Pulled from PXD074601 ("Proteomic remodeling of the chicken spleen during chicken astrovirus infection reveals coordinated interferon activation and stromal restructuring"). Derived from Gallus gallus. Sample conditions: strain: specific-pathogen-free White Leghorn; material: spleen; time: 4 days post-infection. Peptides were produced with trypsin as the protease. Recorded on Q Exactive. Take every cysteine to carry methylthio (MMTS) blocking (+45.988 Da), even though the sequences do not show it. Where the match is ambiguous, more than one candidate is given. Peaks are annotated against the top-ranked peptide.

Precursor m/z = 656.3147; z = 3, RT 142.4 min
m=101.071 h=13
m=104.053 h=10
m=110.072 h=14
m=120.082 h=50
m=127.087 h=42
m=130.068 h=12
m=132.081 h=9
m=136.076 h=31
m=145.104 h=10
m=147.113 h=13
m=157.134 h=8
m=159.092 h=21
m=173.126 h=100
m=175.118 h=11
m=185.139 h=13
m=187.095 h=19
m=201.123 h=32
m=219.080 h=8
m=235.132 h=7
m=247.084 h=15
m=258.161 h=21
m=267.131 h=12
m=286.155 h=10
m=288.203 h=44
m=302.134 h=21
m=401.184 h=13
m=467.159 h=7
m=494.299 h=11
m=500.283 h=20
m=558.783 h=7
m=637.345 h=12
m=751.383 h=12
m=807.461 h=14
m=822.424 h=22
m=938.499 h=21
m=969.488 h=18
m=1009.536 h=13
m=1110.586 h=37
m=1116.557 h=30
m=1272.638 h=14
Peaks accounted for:
175.118	y1
288.203	y2
500.283	y4
637.345	y5
751.383	y6
822.424	y7
969.488	y8
1116.557	y9
558.783	y9++
1272.638	y11
286.155	b2
401.184	b3
258.161	a2
467.159	int DMYG
104.053	M immonium
110.072	H immonium
120.082	F immonium
136.076	Y immonium
159.092	W immonium
ID: VWDMYGVFFANHPDLR - 99%
Chemical formula: C93H127N23O23S; Mass error: +1.4 ppm; Share of listed intensity explained: 46%; Measured neutral mass: 1965.922 Da; Peptide ends: one end was not made by the enzyme; Order not fixed by the main ion series: V1-W2, M4-Y5, G6-V7, P13-D14